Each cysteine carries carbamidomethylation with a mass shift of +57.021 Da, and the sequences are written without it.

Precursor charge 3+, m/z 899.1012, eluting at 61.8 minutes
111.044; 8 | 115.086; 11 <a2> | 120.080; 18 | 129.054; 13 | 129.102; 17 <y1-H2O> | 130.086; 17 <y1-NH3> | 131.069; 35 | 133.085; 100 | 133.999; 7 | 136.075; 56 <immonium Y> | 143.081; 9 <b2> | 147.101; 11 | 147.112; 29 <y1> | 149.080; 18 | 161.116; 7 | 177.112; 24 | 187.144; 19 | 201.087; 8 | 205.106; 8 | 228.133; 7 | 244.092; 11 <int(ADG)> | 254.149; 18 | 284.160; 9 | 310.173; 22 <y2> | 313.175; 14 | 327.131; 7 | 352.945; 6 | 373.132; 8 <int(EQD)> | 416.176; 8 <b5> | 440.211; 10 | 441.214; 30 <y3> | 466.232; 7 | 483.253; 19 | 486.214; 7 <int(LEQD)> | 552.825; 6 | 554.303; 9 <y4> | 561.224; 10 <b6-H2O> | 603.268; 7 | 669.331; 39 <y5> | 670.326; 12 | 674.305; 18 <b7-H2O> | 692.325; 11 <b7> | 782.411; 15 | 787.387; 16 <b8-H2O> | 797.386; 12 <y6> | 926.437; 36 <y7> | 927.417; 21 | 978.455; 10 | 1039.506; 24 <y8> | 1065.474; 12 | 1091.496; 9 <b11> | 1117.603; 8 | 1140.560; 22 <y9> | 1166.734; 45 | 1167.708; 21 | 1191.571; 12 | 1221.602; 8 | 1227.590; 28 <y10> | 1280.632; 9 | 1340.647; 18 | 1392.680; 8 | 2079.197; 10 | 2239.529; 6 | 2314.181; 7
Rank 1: AADGTYILNGDYTLSTLEQDIMYK
Assignment confidence: 0.99
Modifications: none
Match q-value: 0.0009
Protein match: A disintegrin and metalloproteinase with thrombospondin motifs 1 (ADAMTS1, Q9UHI8)
Protein's organism: Homo sapiens
Order taken from the database: D3-T5, Y6-I7, L8-D11, Y12-L14

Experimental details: Species of origin: Homo sapiens. Sample details: material: cultured cells incubated with human plasma; treatment: human plasma and biotin (TurboID proximity labeling); extract: streptavidin pull-down of biotinylated proteins. The proteins underwent trypsin digestion. MS instrument: Q Exactive | fragmentation: HCD.